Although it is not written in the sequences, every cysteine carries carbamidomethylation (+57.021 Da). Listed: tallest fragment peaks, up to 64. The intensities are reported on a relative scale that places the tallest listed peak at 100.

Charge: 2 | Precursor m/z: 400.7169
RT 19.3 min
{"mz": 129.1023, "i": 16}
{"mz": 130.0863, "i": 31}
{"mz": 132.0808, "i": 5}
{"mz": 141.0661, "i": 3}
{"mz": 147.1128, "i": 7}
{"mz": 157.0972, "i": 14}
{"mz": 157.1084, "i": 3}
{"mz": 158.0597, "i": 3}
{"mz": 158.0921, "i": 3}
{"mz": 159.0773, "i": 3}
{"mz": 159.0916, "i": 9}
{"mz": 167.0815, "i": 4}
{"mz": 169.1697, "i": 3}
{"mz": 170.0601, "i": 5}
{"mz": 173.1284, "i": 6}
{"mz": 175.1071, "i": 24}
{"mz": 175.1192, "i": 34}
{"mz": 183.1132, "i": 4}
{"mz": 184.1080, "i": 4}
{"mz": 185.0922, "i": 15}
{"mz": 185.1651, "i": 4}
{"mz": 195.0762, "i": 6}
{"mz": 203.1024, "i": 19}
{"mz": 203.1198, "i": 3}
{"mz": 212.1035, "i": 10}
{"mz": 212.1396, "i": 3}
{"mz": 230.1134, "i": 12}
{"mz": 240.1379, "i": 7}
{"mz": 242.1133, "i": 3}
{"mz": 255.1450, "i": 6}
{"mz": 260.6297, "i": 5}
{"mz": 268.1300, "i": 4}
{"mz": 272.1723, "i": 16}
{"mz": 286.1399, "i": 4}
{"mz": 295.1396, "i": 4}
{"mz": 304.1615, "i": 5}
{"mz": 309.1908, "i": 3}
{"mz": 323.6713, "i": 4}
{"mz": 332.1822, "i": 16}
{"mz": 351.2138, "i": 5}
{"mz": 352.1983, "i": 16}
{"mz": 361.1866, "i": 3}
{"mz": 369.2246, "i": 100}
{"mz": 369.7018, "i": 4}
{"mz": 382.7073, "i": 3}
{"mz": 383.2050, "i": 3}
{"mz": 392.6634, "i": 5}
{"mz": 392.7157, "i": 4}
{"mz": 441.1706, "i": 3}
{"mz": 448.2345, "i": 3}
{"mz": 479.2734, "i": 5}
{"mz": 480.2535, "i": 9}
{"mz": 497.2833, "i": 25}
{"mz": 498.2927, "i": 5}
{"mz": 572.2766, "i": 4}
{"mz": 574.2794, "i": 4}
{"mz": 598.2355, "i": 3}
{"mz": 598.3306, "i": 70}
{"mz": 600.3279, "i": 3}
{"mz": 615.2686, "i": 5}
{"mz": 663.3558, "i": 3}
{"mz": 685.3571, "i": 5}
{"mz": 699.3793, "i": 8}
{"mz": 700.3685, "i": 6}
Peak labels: {"175.1192": "y1", "272.1723": "y2", "369.2246": "y3", "497.2833": "y4", "598.3306": "y5", "699.3793": "y6", "203.1024": "b2", "157.1084": "y1-H2O", "158.0921": "y1-NH3", "255.1450": "y2-NH3", "351.2138": "y3-H2O", "352.1983": "y3-NH3", "479.2734": "y4-H2O", "480.2535": "y4-NH3", "185.0922": "b2-H2O", "286.1399": "b3-H2O", "175.1071": "a2", "212.1035": "TQ-H2O internal", "230.1134": "TQ internal"}
Proposed peptides:
- TTTQPPR (0.99)
Mods: none
Calculated monoisotopic mass: 799.4188 Da
Bonds covered: 6 of 6
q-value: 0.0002
Protein: Protein FAM241B (FAM241B, Q96D05)
Protein positions: 20-26
Observed mass: 799.419 Da
Order not shown by the fragments: none

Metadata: The material is from Homo sapiens. Sample conditions: strain: HEK 293 Jump In T-REx; material: cells; genotype: overexpression of strep-HA-tagged SLC15A3; treatment: doxycycline induction; dose: 1 µg/mL doxycycline; time: 24 h induction; medium: high-glucose DMEM with 10% FBS; extract: StrepTactin affinity purification. Proteolysis: trypsin. Spectra were recorded on Q Exactive using HCD fragmentation.